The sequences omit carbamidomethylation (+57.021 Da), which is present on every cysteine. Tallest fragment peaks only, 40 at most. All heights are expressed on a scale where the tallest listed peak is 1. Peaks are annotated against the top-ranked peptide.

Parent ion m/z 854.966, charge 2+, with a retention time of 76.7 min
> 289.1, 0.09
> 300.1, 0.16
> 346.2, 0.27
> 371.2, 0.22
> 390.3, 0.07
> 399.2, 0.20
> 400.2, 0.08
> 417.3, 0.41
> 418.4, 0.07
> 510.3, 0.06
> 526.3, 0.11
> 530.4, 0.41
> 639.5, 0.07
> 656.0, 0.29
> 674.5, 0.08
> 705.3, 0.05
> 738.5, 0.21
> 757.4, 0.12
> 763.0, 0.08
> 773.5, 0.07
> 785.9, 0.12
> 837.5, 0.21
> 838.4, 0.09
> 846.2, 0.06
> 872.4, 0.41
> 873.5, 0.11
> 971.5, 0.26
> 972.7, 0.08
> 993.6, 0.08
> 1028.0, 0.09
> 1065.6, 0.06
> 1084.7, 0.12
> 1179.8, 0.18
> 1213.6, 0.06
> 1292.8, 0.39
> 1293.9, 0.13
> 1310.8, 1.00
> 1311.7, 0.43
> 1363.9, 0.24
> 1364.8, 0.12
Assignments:
ion	m/z
y2 +NR	289.1
y3 +G	346.2
y4 +A	417.3
y5 +L	530.4
y7 +QV	757.4
y8 +D	872.4
y9 +V	971.5
y10 +L	1084.7
y11 +E	1213.6
y12 +P	1310.8
y12 2+	656.0
y13 2+ +V	705.3
y14 2+ +D	763.0
b3 +AID	300.1
b4 +V	399.2
b7 +PEL	738.5
b8 +V	837.5
b11 +DQV	1179.8
b12 +L	1292.8
b13 +A	1363.9
a4	371.2
p-H2O 2+	846.2
y4 13C	418.4
b8 13C	838.4
y8 13C	873.5
y9 13C	972.7
b12 13C	1293.9
y12 13C	1311.7
b13 13C	1364.8
Possible sequences:
#1 AIDVPELVDQVLAGNR - 0.99
Elemental formula: C74H125N21O25; Organism: Cutibacterium granulosum; Order taken from the database: A1-I2, Q10-V11, N15-R16

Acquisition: The biological material was derived from Cutibacterium granulosum DSM 20700. The enzyme used for digestion was trypsin. Note that the data were acquired on Orbitrap Fusion Lumos with CID fragmentation. Fragment m/z values are accurate only to about 0.5.